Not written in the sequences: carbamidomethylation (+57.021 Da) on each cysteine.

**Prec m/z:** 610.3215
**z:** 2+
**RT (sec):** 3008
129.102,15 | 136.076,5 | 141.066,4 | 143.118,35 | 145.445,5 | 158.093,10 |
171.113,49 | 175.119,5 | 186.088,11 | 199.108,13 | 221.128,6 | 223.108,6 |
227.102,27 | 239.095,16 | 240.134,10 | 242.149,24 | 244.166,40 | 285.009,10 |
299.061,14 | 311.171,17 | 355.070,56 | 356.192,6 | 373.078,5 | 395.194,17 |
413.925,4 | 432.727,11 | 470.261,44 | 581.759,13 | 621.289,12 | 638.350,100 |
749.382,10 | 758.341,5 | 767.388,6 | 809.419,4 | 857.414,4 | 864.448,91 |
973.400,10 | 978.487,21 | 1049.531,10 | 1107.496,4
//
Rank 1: GLANPEPAPEPK - 0.99
Error: +3.3 ppm
Source protein: Protein transport protein Sec16A (SEC16A, O15027)
Residues: 2253-2264
Precursor neutral mass: 1218.628 Da
Stretches of unproven order: G1-L2, P7-A8, P9-E10, P11-K12
Peak assignments:
244.166  y2
470.261  y4
638.350  y6
767.388  y7
864.448  y8
432.727  y8^2+
978.487  y9
1049.531  y10
171.113  b2
242.149  b3
356.192  b4
129.102  y1-18
749.382  y7-18
143.118  a2
158.093  int AN-28
186.088  int AN
199.108  int PE-28
227.102  int PE
395.194  int PEPA
621.289  int PEPAPE

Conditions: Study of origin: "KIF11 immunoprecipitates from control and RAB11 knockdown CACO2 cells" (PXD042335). Taxonomy: Homo sapiens. Sample conditions: strain: Caco2; material: cell lysate immunoprecipitate; genotype: RAB11 knockdown; treatment: anti-KIF11 immunoprecipitation. The digest was prepared with trypsin. Data were collected with HCD fragmentation on Q Exactive HF.